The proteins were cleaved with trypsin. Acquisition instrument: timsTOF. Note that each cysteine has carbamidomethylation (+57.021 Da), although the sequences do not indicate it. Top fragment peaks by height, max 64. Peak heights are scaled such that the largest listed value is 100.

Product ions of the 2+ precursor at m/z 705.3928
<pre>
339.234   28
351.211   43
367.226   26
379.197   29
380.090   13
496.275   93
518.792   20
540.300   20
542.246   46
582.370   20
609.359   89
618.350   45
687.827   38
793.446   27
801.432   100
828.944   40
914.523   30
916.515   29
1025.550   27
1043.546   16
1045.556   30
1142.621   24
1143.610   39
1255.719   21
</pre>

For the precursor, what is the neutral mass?
It is 1408.771 Da, since (m/z − 1.00728) × 2 gives that value.

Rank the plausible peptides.
  PGIVELPSLEDLK, very strong, 99%

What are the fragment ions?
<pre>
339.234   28 [?]
351.211   43 [?]
367.226   26 [?]
379.197   29 [?]
380.090   13 [?]
496.275   93 [b5]
518.792   20 [?]
540.300   20 [?]
542.246   46 [internal PSLED]
582.370   20 [?]
609.359   89 [b6]
618.350   45 [?]
687.827   38 [?]
793.446   27 [b8]
801.432   100 [y7]
828.944   40 [?]
914.523   30 [y8]
916.515   29 [?]
1025.550   27 [y9-H2O]
1043.546   16 [y9]
1045.556   30 [?]
1142.621   24 [y10]
1143.610   39 [?]
1255.719   21 [y11]
</pre>

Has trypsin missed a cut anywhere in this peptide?
Zero.

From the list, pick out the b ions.
b5, b6 and b8.

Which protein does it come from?
NADH dehydrogenase [ubiquinone] 1 alpha subcomplex subunit 8 (NDUFA8, P42029), residues 2 to 14.